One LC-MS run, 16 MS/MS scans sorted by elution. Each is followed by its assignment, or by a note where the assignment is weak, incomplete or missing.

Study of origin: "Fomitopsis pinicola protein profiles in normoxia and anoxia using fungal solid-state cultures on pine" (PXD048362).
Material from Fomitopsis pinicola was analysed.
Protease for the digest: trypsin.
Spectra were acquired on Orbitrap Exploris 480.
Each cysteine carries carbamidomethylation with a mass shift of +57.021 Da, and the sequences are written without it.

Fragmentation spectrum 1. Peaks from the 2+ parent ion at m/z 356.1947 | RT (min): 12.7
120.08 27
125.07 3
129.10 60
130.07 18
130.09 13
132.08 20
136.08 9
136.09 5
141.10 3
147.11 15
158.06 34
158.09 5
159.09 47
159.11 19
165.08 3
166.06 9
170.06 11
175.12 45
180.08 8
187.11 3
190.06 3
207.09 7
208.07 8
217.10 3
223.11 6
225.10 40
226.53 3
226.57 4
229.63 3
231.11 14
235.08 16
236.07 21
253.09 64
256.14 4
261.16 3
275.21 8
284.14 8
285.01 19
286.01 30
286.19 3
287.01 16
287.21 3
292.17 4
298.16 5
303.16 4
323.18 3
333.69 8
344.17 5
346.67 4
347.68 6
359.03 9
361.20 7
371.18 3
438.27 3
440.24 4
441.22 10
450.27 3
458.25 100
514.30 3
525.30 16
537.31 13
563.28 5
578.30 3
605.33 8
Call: none found

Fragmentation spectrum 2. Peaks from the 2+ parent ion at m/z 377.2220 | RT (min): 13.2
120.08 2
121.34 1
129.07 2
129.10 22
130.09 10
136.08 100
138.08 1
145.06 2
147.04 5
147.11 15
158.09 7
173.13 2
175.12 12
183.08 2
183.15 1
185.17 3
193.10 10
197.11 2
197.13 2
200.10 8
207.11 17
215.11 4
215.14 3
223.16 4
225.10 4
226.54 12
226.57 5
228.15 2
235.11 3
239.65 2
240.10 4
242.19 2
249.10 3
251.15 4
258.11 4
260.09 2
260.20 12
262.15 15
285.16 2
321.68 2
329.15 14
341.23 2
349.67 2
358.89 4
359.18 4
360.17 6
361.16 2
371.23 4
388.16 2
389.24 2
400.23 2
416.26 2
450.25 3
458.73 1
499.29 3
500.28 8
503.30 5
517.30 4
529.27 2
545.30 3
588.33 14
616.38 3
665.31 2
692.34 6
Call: unknown

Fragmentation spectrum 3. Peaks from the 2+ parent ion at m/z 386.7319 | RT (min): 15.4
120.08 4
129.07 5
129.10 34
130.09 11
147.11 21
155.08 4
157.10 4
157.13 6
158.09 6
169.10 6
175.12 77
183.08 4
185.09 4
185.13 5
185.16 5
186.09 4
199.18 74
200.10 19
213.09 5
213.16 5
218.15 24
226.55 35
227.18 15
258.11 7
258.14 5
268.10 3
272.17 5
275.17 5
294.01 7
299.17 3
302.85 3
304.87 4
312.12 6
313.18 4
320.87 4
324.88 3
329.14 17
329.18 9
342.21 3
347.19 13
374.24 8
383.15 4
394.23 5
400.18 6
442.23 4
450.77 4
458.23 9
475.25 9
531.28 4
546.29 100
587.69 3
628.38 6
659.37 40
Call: LLAQEAK (secure)
Calculated mass: 771.4491 Da; Share of listed intensity explained: 60%; Residues the ladder does not order: none
Annotation: {"y1-H2O": 129.10, "y1-NH3": 130.09, "y1": 147.11, "int LA-CO": 157.13, "int LA": 185.13, "a2": 199.18, "int AQ": 200.10, "y2": 218.15, "b2": 227.18, "int QE": 258.11, "int LAQ": 313.18, "y3-H2O": 329.18, "y3": 347.19, "int AQEA": 400.18, "int LAQE": 442.23, "y4-NH3": 458.23, "y4": 475.25, "y5": 546.29, "y6": 659.37}

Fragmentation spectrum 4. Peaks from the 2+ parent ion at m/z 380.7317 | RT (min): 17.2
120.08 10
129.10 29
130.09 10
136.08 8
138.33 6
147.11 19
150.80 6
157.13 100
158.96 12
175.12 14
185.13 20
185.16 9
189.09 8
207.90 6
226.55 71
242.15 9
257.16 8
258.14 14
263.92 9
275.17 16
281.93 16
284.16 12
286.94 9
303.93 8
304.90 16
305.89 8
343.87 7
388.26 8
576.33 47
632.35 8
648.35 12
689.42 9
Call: ALSTLQK (probable)
Calculated mass: 759.4491 Da; Share of listed intensity explained: 55%; Residues the ladder does not order: S3-T4
Annotation: {"y1-H2O": 129.10, "y1-NH3": 130.09, "y1": 147.11, "a2": 157.13, "b2": 185.13, "int ST": 189.09, "int LQ": 242.15, "y2-H2O": 257.16, "y2-NH3": 258.14, "y2": 275.17, "y3": 388.26, "y5": 576.33, "y6": 689.42}

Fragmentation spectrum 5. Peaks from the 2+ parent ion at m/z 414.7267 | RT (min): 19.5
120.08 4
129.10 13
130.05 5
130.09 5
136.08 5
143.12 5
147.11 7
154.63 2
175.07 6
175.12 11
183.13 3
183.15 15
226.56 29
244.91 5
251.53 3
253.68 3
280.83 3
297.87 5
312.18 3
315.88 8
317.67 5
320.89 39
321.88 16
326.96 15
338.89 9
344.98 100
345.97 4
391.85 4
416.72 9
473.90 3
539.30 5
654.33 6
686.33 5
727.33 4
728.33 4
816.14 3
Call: none found

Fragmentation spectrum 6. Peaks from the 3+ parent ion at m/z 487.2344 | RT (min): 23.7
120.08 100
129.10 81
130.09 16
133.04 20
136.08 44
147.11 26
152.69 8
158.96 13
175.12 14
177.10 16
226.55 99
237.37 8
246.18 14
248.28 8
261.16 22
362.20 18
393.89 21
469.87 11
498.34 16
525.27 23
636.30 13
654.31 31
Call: LKEACGFEYTNK (probable)
Calculated mass: 1458.6813 Da; Share of listed intensity explained: 63%; Residues the ladder does not order: L1-F7
Annotation: {"F immonium": 120.08, "y1-H2O": 129.10, "y1-NH3": 130.09, "C(cam) immonium": 133.04, "Y immonium": 136.08, "y1": 147.11, "y2": 261.16, "y3": 362.20, "y4": 525.27, "y5-H2O": 636.30, "y5": 654.31}

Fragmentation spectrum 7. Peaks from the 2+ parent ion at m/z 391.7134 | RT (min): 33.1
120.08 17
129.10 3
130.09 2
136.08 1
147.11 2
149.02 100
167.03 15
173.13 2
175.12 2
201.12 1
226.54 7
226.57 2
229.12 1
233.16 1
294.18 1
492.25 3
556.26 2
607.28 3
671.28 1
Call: unknown

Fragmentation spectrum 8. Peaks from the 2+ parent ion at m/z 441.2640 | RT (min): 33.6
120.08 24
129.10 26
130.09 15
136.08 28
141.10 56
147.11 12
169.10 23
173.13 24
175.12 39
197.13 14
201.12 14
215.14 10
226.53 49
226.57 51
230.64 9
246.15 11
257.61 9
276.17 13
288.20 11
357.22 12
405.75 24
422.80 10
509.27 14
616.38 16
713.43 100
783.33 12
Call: APPTINLR (probable)
Calculated mass: 880.5131 Da; Share of listed intensity explained: 49%; Protein match: Protein farnesyltransferase subunit beta (FOMPIDRAFT_1026539, S8DQG1); Residues: 284-291; Residues the ladder does not order: T4-N6
Annotation: {"a2": 141.10, "b2": 169.10, "y1": 175.12, "int TI-H2O": 197.13, "int TI": 215.14, "y2": 288.20, "y6^2": 357.22, "y7^2": 405.75, "y5": 616.38, "y6": 713.43}

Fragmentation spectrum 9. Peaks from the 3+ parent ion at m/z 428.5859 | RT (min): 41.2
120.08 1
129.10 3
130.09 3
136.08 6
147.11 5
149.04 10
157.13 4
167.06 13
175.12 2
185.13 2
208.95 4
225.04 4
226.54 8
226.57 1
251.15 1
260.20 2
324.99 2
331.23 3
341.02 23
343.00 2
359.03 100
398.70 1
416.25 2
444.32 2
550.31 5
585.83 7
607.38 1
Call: LAAIRDVEAGIR (favoured)
Annotation: {"a2": 157.13, "y1": 175.12, "b2": 185.13, "y4": 416.25, "y10^2": 550.31, "y11^2": 585.83}

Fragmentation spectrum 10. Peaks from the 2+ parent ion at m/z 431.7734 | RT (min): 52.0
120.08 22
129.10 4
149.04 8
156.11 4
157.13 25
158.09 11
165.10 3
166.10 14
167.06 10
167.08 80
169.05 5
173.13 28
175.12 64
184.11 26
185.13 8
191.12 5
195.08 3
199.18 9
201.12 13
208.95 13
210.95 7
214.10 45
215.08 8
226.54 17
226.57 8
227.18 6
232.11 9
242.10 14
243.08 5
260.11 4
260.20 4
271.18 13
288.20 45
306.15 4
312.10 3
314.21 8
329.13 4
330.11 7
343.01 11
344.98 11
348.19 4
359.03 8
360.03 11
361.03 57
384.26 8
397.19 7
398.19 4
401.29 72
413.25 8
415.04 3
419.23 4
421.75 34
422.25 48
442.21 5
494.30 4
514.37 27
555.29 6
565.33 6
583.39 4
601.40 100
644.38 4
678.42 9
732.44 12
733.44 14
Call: AILAYALK (uncertain)
Annotation: {"y1-H2O": 129.10, "a2": 157.13, "b2": 185.13, "y2": 260.20, "y3-NH3": 314.21, "y4": 494.30, "y5": 565.33, "y6": 678.42}

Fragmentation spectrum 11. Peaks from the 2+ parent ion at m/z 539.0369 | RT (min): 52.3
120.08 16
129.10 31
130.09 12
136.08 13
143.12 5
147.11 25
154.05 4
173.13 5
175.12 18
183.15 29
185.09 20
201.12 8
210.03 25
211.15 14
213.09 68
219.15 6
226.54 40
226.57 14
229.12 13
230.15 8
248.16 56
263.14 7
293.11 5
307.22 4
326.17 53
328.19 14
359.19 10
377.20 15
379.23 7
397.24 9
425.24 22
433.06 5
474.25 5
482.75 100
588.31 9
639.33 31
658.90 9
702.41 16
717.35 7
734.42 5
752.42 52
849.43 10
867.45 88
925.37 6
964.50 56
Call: no reliable match
Seems to contain ions of: LPDLVYETK, charge 2, m/z 539.30; its peaks: y1 147.11, b2 211.15, y2 248.16, b3 326.17, y3 377.20, y5 639.33, y6 752.42, y7 867.45, y8 964.50

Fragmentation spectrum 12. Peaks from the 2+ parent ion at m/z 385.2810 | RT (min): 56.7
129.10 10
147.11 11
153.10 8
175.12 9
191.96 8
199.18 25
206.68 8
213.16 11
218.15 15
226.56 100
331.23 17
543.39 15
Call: LLIVLAK (probable)
Calculated mass: 768.5473 Da; Share of listed intensity explained: 40%; Residues the ladder does not order: I3-V4
Annotation: {"y1-H2O": 129.10, "y1": 147.11, "a2": 199.18, "y2": 218.15, "y3": 331.23, "y5": 543.39}

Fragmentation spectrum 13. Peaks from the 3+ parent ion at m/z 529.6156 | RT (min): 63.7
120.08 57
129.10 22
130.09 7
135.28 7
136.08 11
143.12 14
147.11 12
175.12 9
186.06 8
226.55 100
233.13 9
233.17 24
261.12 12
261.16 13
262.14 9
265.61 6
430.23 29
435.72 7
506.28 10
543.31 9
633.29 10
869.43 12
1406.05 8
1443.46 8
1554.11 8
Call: IFNSAFNHLLPADK (probable)
Calculated mass: 1585.8253 Da; Share of listed intensity explained: 43%; Protein match: Glutathione S-transferase (DAEQUDRAFT_745379, A0A165QA57); Residues: 149-162; Residues the ladder does not order: I1-F2, N3-L9, P11-A12
Annotation: {"F immonium": 120.08, "y1-H2O": 129.10, "y1-NH3": 130.09, "y1": 147.11, "a2": 233.17, "b2": 261.16, "y2": 262.14, "y4": 430.23, "y5": 543.31}

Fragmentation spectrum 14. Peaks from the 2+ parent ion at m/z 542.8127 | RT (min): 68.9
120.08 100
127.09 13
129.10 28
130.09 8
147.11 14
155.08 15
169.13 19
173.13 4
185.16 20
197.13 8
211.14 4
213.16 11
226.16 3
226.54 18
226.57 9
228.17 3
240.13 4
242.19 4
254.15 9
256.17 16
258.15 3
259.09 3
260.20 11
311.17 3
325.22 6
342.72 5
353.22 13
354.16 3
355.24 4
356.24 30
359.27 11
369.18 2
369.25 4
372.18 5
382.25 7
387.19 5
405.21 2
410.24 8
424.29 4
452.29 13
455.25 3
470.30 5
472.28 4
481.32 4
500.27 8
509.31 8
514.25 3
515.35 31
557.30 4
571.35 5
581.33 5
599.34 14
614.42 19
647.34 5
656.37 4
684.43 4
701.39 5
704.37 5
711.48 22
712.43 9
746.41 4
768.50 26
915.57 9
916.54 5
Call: unidentified
Seems to contain ions of: IVKEEIFGPVGVVIK, charge 3, m/z 543.00; its peaks: y1 147.11, b2 213.16, y2 260.20, y3 359.27, b4 470.30, y5 515.35, b5 599.34, y6 614.42, y7 711.48, y8 768.50, y9 915.57

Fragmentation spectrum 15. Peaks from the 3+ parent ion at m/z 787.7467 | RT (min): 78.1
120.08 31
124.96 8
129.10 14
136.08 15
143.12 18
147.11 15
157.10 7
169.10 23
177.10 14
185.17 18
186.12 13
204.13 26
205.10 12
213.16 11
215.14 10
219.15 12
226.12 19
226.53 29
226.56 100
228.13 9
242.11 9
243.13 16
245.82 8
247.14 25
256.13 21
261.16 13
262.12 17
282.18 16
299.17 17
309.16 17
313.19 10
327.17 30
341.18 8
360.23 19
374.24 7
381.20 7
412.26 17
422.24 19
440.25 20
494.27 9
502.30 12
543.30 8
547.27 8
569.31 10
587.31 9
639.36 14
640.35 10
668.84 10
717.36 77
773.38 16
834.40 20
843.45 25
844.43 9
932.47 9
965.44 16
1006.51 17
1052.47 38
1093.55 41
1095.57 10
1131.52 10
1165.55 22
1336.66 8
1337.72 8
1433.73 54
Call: no confident match
Seems to contain ions of: GFGFISMSTVDEAGR, charge 2, m/z 787.37; its peaks: b2 205.10, b3 262.12, y8 834.40, y9 965.44, y10 1052.47, y11 1165.55

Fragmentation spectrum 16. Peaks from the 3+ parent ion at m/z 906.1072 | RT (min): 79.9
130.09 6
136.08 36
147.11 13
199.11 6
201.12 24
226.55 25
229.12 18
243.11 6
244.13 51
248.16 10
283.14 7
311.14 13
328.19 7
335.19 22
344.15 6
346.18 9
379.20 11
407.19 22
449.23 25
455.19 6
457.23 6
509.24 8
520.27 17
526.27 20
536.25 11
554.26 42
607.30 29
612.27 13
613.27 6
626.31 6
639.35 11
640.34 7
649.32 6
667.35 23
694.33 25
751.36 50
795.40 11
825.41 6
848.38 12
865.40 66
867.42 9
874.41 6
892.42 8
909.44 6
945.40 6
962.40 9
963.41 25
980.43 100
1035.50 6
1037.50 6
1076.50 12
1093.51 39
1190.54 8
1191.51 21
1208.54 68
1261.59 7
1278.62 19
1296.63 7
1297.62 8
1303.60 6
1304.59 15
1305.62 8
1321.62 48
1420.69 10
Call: none found